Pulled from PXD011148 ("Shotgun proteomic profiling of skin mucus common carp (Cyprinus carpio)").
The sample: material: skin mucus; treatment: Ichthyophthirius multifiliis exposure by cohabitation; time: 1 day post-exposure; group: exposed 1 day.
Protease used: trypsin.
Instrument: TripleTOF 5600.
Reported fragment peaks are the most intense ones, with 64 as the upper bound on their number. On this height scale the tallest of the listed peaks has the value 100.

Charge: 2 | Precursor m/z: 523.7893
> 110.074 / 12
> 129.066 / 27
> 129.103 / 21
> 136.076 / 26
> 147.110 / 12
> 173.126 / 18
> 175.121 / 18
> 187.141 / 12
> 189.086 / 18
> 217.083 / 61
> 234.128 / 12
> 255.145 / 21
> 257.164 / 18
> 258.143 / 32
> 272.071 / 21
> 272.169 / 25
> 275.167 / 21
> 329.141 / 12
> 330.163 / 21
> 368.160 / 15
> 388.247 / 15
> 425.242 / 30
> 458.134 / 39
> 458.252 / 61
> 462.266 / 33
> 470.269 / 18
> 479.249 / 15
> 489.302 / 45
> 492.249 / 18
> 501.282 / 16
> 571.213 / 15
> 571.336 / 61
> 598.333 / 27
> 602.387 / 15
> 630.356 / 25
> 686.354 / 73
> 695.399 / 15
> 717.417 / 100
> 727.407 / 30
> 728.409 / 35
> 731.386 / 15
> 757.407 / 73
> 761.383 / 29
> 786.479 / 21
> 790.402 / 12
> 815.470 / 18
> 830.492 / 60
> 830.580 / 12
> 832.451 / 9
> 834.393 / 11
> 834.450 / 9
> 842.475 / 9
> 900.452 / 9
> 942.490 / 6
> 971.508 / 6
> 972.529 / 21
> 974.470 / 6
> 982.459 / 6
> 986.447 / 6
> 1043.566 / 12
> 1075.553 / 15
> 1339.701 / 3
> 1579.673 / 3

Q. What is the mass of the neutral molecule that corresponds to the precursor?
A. (m/z − 1.00728) × 2 = 1045.564 Da.

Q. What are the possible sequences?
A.
1. SELDITLQK - 0.99

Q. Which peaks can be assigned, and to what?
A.
y1 147.110
y2 275.167
y3 388.247
y4 489.302
y5 602.387
y6 717.417
y7 830.492
b2 217.083
b3 330.163
b8 900.452
y1-H2O 129.103
y2-NH3 258.143
y8-NH3 942.490
a2 189.086